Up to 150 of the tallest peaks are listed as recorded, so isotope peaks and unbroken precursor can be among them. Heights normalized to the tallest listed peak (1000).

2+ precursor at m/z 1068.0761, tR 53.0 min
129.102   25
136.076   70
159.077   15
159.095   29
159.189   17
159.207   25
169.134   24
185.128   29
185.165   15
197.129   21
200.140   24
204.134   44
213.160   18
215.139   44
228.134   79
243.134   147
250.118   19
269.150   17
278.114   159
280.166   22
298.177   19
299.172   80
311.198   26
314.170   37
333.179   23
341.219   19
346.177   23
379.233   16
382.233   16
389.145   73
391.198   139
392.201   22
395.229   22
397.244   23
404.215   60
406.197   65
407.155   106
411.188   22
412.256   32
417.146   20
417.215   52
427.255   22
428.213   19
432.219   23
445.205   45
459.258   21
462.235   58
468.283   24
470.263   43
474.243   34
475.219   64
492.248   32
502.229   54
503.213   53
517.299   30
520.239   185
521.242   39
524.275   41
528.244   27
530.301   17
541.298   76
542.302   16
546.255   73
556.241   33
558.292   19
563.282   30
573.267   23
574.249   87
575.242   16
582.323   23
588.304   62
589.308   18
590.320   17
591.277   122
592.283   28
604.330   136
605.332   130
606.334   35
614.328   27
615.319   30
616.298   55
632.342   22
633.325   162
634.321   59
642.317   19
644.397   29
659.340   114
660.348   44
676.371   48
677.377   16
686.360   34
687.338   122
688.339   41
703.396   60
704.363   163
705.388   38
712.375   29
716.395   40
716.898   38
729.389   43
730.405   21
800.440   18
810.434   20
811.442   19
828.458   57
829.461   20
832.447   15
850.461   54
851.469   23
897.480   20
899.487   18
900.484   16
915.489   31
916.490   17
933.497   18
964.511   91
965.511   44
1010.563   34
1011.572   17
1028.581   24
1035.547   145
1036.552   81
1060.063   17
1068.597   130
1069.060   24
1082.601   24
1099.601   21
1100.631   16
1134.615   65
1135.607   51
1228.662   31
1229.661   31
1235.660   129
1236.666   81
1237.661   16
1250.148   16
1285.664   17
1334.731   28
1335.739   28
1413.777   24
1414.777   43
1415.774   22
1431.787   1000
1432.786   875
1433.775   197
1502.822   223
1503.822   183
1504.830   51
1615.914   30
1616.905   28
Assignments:
204.134  y2
333.179  y3
404.215  y4
517.299  y5
604.330  y6
703.396  y7
850.461  y8
964.511  y9
1035.547  y10
1134.615  y11
1235.660  y12
1334.731  y13
1431.787  y14
716.395  y14^2
1502.822  y15
1615.914  y16
243.134  b2
406.197  b3
520.239  b4
633.325  b5
704.363  b6
129.102  y1-H2O
1413.777  y14-H2O
502.229  b4-H2O
503.213  b4-NH3
615.319  b5-H2O
616.298  b5-NH3
687.338  b6-NH3
215.139  a2
492.248  a4
605.332  a5
676.371  a6
169.134  internal PV-CO
185.128  internal LA
197.129  internal PV
200.140  internal NL-CO
228.134  internal NL
250.118  internal YN-CO
278.114  internal YN
280.166  internal PVT-H2O
298.177  internal PVT
299.172  internal NLA
314.170  internal LAE
389.145  internal EYN-H2O
391.198  internal YNL
397.244  internal PVTV
407.155  internal EYN
462.235  internal YNLA
468.283  internal PVTVA
582.323  internal PVTVAN
136.076  immonium Y
392.201  internal YNL+i
521.242  b4+i
606.334  a5+i
677.377  a6+i
688.339  b6-NH3+i
716.898  y14^2+i
851.469  y8+i
965.511  y9+i
1036.552  y10+i
1236.666  y12+i
1237.661  y12+2i
1335.739  y13+i
1432.786  y14+i
1503.822  y15+i
1504.830  y15+2i
1616.905  y16+i
Likeliest peptide: LEYNLAPVTVANFVSLAEGK - almost certain
PTMs: none | Theoretical neutral mass: 2134.1310 Da | Error: +3.1 ppm | Explained intensity: 68% | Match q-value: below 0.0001 | Protein match: peptidylprolyl isomerase (Celly_0268, F0RH65) | Residues: 45-64 | Protein's organism: Cellulophaga lytica

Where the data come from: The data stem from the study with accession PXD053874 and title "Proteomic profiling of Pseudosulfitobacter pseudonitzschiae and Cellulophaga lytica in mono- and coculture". The study covers Cellulophaga lytica and Pseudosulfitobacter pseudonitzschiae. Experimental condition: material: cells from agar colonies; medium: RMAR agar (1.2% agar). Digestion was done with trypsin. Precursors were fragmented using HCD; instrument: Orbitrap Exploris 480.